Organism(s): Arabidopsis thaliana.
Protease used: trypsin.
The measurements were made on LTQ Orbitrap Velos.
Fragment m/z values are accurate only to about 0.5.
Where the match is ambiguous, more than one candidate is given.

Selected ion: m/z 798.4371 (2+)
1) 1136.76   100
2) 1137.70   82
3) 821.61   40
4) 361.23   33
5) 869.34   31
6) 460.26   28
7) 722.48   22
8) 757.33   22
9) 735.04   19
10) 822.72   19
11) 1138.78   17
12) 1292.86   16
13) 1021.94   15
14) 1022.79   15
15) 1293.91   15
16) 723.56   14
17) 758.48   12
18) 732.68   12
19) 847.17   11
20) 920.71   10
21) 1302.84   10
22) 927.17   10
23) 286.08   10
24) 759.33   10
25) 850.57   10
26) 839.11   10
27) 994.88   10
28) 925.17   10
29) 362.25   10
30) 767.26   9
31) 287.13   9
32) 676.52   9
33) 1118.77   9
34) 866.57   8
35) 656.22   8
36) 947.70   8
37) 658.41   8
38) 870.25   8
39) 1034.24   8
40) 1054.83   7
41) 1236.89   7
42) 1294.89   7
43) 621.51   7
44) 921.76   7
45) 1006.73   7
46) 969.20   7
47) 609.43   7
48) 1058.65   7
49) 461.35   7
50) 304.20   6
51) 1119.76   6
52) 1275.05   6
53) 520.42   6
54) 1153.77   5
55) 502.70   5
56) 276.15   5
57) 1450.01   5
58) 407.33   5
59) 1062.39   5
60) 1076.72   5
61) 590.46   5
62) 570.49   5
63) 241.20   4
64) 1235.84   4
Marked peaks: 407.33 = y3; 520.42 = y4; 621.51 = y5; 722.48 = y6; 821.61 = y7; 920.71 = y8; 1136.76 = y10; 1235.84 = y11; 1292.86 = y12; 304.20 = b2; 361.23 = b3; 460.26 = b4; 676.52 = b6; 1076.72 = b10; 1302.84 = b12; 1450.01 = b13; 1118.77 = y10-H2O; 609.43 = y11-H2O^2; 286.08 = b2-H2O; 658.41 = b6-H2O; 1058.65 = b10-H2O; 276.15 = a2; 362.25 = b3 M+1; 461.35 = b4 M+1; 822.72 = y7 M+1; 921.76 = y8 M+1; 1137.70 = y10 M+1; 1293.91 = y12 M+1
Likeliest peptide: (+42.01)-NFGVDTVVTTLIFK [85%]
PTMs: acetylation on the N-terminus
Molecular formula: C75H118N16O22
Calculated monoisotopic mass: 1594.8607 Da
Bonds covered: 11 of 13
Order taken from the database: N1-F2, D5-T6